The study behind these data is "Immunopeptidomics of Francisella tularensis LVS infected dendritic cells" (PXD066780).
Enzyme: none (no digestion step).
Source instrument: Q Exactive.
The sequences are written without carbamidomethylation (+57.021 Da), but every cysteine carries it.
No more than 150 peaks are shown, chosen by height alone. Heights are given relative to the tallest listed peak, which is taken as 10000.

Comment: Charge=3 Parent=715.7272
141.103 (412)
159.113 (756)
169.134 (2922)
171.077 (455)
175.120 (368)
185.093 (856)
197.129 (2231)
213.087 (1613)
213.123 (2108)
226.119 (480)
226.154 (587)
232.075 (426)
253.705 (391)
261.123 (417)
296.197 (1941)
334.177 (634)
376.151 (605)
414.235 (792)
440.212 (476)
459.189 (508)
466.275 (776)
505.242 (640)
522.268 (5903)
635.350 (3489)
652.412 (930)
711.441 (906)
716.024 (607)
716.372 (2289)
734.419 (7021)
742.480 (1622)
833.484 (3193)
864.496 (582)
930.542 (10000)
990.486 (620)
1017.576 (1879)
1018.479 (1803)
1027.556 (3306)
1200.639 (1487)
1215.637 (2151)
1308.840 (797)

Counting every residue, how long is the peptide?
The peptide has 19 residues.

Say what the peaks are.
internal PV-CO = 169.134 | y1 = 175.120 | internal SP = 185.093 | internal PV = 197.129 | internal PD = 213.087 | b2 = 226.154 | internal PY = 261.123 | internal PVV = 296.197 | internal PDY = 376.151 | y4-NH3 = 505.242 | y4 = 522.268 | y5 = 635.350 | b6 = 652.412 | y6 = 734.419 | y7 = 833.484 | b8 = 864.496 | y8 = 930.542 | y9 = 1017.576 | b9 = 1027.556 | b11 = 1215.637

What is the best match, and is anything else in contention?
KPKGQLPDYTSPVVLPYSR
Conf.: 0.99

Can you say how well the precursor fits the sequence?
Expected m/z 715.7283; deviation -1.5 ppm.

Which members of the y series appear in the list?
y1, y4, y5, y6, y7, y8 and y9.

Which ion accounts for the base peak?
m/z 930.542 represents y8, namely the last 8 residues (PVVLPYSR), charge 1+.

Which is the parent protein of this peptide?
Developmentally-regulated GTP-binding protein 1 (Drg1, P32233, Mus musculus), residues 297 to 315.